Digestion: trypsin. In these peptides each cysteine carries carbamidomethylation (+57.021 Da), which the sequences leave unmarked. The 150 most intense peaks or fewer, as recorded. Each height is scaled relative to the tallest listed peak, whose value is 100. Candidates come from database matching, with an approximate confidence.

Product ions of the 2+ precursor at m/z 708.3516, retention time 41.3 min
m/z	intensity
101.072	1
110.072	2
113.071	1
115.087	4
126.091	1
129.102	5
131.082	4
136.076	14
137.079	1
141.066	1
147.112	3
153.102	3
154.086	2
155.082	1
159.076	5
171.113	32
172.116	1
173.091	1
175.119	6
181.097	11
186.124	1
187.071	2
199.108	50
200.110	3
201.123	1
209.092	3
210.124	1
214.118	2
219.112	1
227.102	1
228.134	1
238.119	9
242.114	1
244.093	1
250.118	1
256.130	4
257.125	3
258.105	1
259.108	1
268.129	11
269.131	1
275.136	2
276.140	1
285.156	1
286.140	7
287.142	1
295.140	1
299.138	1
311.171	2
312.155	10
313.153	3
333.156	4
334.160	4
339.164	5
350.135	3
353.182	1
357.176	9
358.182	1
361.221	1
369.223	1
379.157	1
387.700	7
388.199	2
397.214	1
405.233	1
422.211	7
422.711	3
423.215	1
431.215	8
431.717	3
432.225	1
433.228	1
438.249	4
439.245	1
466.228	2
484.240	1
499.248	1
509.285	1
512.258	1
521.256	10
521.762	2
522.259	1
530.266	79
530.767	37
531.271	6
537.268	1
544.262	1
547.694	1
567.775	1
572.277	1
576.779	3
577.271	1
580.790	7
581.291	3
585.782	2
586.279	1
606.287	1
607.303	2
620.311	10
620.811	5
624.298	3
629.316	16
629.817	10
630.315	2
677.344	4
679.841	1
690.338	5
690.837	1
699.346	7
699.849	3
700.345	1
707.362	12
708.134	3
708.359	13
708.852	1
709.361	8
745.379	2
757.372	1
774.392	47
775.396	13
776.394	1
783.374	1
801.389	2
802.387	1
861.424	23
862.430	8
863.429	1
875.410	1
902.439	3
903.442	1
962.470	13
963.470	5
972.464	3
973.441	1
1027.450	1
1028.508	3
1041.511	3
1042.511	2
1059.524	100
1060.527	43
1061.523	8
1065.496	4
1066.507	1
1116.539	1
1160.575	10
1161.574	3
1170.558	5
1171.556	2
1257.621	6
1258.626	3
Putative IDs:
1. GTPTPTSPGVCSVR	0.99
Modified residues: only the fixed ones; Formula: C58H98N18O21S; Calculated mass: 1414.6875 Da; Cleavages seen: 12 of 13; Taxon: Homo sapiens
Explained peaks: 175.12: y1 | 361.22: y3 | 521.26: y4 | 620.31: y5 | 677.34: y6 | 774.39: y7 | 387.70: y7++ | 861.42: y8 | 431.22: y8++ | 962.47: y9 | 1059.52: y10 | 530.27: y10++ | 1160.58: y11 | 580.79: y11++ | 1257.62: y12 | 629.32: y12++ | 679.84: y13++ | 159.08: b2 | 256.13: b3 | 357.18: b4 | 757.37: y7-NH3 | 422.21: y8-H2O++ | 1041.51: y10-H2O | 572.28: y11-NH3++ | 141.07: b2-H2O | 238.12: b3-H2O | 339.16: b4-H2O | 537.27: b6-H2O | 624.30: b7-H2O | 131.08: a2 | 228.13: a3 | 699.35: prec-H2O++ | 155.08: int PG | 171.11: int TP-CO | 181.10: int TP-H2O | 199.11: int TP | 242.11: int SPG | 268.13: int PTS-H2O | 286.14: int PTS | 484.24: int PTPTS | 581.29: int PTPTSP | 172.12: int TP-CO iso1 | 200.11: int TP iso1 | 269.13: int PTS-H2O iso1 | 287.14: int PTS iso1 | 358.18: b4 iso1 | 388.20: y7++ iso1 | 422.71: y8-H2O++ iso1 | 423.22: y8-H2O++ iso2 | 431.72: y8++ iso1 | 522.26: y4 iso1 | 530.77: y10++ iso1 | 531.27: y10++ iso2 | 629.82: y12++ iso1 | 630.32: y12++ iso2 | 699.85: prec-H2O++ iso1 | 700.35: prec-H2O++ iso2 | 775.40: y7 iso1 | 776.39: y7 iso2 | 862.43: y8 iso1 | 863.43: y8 iso2 | 963.47: y9 iso1 | 1042.51: y10-H2O iso1 | 1060.53: y10 iso1 | 1061.52: y10 iso2 | 1161.57: y11 iso1 | 1258.63: y12 iso1